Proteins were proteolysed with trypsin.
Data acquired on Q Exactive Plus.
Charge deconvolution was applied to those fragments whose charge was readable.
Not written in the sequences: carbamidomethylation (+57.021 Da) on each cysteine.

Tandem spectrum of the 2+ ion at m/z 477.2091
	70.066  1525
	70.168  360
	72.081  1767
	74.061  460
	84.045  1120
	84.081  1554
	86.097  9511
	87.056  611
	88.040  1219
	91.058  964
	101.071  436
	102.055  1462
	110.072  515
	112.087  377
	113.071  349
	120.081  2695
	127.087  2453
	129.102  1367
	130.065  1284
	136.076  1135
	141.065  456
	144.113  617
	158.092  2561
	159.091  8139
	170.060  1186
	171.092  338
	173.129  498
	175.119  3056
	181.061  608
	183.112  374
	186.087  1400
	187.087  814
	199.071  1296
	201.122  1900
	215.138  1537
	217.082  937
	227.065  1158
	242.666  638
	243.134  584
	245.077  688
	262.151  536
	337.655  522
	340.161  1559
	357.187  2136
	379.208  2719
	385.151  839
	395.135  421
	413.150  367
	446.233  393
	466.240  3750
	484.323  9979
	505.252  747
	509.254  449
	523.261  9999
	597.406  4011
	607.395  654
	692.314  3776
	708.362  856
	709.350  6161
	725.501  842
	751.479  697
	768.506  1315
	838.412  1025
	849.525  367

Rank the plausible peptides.
1) EDWGSGFR [almost certain, 99%]

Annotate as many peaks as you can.
y1 (175.119); y3 (379.208); y4 (466.240); y5 (523.261); b2 (245.077); y1-NH3 (158.092); y5-H2O (505.252); y6-NH3 (692.314); b2-H2O (227.065); a1 (102.055); a2 (217.082); immonium E-H2O (84.045); immonium D (88.040); immonium R-NH3 (112.087); immonium F (120.081); immonium W (159.091)

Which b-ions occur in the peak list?
b2.

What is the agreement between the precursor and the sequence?
The expected m/z is 477.2092, making the error -0.3 ppm.